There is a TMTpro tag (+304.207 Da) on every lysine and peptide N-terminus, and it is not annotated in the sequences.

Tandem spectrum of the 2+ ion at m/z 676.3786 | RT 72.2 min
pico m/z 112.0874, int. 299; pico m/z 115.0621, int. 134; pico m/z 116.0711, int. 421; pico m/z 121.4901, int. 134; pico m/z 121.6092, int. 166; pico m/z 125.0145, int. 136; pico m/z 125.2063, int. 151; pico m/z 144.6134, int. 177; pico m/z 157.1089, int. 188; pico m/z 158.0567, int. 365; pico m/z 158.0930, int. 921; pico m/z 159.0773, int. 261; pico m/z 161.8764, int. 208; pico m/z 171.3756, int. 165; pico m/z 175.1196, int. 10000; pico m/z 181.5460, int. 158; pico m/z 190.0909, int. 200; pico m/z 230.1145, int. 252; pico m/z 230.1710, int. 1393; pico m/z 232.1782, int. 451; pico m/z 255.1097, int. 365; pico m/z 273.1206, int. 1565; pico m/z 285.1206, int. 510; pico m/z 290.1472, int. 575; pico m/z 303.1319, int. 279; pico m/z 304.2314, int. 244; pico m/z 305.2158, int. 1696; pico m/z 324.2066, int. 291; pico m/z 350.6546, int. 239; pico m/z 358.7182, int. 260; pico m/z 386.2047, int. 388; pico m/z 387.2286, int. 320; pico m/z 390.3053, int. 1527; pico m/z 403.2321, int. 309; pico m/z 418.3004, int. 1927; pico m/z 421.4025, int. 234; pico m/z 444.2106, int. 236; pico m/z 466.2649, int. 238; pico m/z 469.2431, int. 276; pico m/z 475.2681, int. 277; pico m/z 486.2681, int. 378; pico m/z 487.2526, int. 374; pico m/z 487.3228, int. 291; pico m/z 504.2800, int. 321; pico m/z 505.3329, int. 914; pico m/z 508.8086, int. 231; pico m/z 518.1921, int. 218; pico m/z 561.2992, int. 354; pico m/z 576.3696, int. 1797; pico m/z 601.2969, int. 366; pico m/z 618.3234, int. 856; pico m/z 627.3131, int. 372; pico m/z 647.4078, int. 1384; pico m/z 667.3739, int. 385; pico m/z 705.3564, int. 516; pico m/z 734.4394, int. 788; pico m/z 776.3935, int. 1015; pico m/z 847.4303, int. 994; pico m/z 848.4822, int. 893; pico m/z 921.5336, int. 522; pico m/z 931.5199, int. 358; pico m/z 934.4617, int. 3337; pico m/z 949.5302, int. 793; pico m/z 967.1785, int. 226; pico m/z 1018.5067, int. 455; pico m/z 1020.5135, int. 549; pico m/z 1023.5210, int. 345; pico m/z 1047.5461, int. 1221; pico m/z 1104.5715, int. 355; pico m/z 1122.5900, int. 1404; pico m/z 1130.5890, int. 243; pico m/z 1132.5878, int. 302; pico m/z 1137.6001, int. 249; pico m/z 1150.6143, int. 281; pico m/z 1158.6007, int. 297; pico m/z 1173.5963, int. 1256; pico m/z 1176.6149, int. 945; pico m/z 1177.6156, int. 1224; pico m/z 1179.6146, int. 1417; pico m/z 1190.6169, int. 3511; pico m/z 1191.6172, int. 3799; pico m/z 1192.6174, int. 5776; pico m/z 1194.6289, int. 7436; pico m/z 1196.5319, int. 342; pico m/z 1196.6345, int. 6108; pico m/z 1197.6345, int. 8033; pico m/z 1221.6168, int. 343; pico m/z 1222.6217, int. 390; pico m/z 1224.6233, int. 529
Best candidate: LSAASGGTLDR, probability 0.99
Modified residues: only the fixed ones
Chemical formula: C50[13C]7H99N15[15N]2O20
Precursor mass error: -0.1 ppm
Intensity explained: 40%
Bond coverage: 10 of 10
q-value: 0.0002
Source protein: Noelin (Olfm1, O88998)
Location: 37-47
Species: Mus musculus
Precursor neutral mass: 1350.743 Da
Labelled peaks: 175.1196 y1, 290.1472 y2, 403.2321 y3, 504.2800 y4, 561.2992 y5, 618.3234 y6, 705.3564 y7, 776.3935 y8, 847.4303 y9, 934.4617 y10, 418.3004 b1, 505.3329 b2, 576.3696 b3, 647.4078 b4, 734.4394 b5, 848.4822 b7, 949.5302 b8, 157.1089 y1-H2O, 158.0930 y1-NH3, 273.1206 y2-NH3, 386.2047 y3-NH3, 486.2681 y4-H2O, 487.2526 y4-NH3, 601.2969 y6-NH3, 487.3228 b2-H2O, 931.5199 b8-H2O, 390.3053 a1, 921.5336 a8, 667.3739 p-H2O^2, 230.1145 internal SAA, 303.1319 internal SGGT, 112.0874 immonium R-NH3, 305.2158 tag ion

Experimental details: The analysed material came from Mus musculus. Sample details: strain: Ts65Dn x B6C3F1 offspring; material: cerebral cortex synaptic fraction; extract: Triton-insoluble synaptic fraction. The peptides result from digestion with trypsin. Instrument for these spectra: Orbitrap Fusion.